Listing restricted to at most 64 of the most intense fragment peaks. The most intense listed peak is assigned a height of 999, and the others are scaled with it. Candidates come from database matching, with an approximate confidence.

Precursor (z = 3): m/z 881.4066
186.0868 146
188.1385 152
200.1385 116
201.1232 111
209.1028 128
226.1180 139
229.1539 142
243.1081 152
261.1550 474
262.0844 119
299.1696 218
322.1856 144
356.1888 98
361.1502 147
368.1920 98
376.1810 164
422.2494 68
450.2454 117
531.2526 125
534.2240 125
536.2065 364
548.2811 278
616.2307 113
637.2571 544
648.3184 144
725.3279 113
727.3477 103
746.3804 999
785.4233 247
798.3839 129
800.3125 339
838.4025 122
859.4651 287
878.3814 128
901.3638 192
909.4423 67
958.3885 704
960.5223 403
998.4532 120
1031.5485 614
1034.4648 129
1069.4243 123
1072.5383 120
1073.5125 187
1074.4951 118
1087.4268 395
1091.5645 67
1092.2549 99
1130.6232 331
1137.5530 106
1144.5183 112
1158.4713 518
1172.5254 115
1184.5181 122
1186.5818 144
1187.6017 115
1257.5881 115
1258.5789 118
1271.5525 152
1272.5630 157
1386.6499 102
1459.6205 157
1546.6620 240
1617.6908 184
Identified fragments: {"y2": 261.1550, "y3": 376.1810, "y4": 536.2065, "y5": 637.2571, "y6": 800.3125, "y7": 901.3638, "y8": 958.3885, "y9": 1087.4268, "y10": 1158.4713, "y11": 1271.5525, "y13": 1459.6205, "y14": 1546.6620, "y15": 1617.6908, "y19 2+": 998.4532, "y23 2+": 1172.5254, "b3": 299.1696, "b4": 356.1888, "y9-H2O": 1069.4243, "int(GQG)": 243.1081, "y11 13C": 1272.5630}
Putative peptide: LGQGGYAGLAHASGMLAEGTYTC(cam)DNK - near certain
Elemental formula: C111H172N32O39S2; Mass error: +3.0 ppm; Bond coverage: 16 of 25; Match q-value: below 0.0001; Protein: CSD domain-containing protein (PHATRDRAFT_47905, B7G5B5); Taxon: Phaeodactylum tricornutum; Precursor neutral mass: 2641.198 Da; Residues the ladder does not order: L1-Q3, G5-A7, G8-H11, G14-M15, N25-K26
Probably mixed in: AVSNNM(ox)VATLPTPEFR [z=2] - y2 322.1856, y4 548.2811, y6 746.3804, y7 859.4651, y9 1031.5485, y10 1130.6232

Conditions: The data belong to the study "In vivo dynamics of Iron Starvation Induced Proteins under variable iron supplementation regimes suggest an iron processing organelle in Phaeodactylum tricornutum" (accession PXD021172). Taxonomy: Phaeodactylum tricornutum. Conditions of this sample: material: cells. Proteins were cut into peptides with trypsin. Spectra were acquired on Q Exactive Plus.